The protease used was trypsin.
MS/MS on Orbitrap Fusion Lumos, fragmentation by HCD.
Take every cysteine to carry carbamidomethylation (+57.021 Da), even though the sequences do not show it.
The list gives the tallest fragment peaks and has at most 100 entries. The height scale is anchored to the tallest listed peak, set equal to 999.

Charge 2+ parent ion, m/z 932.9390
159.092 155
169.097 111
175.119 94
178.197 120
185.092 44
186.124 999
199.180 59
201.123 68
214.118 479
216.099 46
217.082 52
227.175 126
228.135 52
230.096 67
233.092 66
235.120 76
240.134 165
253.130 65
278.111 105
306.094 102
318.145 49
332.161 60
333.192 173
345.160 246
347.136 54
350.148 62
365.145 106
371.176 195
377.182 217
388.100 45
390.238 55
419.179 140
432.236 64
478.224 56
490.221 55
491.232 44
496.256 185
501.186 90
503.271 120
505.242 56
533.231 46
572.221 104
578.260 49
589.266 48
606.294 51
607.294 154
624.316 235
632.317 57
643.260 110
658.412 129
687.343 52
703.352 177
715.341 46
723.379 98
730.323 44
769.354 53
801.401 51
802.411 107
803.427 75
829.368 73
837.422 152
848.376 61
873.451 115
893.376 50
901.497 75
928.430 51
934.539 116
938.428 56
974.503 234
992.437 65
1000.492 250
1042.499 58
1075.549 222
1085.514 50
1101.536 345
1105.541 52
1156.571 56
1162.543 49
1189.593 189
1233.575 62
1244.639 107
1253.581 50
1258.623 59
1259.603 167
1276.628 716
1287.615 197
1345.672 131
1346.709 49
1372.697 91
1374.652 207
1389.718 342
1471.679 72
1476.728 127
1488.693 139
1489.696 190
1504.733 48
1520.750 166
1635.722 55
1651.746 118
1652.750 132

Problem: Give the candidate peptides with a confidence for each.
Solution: NVYNSWTYNVQYWK (0.99)

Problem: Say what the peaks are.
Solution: 159.092 -> W immonium; 186.124 -> a2; 214.118 -> b2; 333.192 -> y2; 347.136 -> internal-YNS-H2O; 365.145 -> internal-YNS; 377.182 -> b3; 491.232 -> b4; 496.256 -> y3; 505.242 -> internal-YNVQ; 578.260 -> b5; 607.294 -> y4-NH3; 624.316 -> y4; 723.379 -> y5; 837.422 -> y6; 1000.492 -> y7; 1101.536 -> y8; 1287.615 -> y9; 1374.652 -> y10; 1471.679 -> y11-NH3; 1488.693 -> y11; 1489.696 -> y11 isotope; 1651.746 -> y12; 1652.750 -> y12 isotope

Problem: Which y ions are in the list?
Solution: y2, y3, y4, y5, y6, y7, y8, y9, y10, y11 and y12.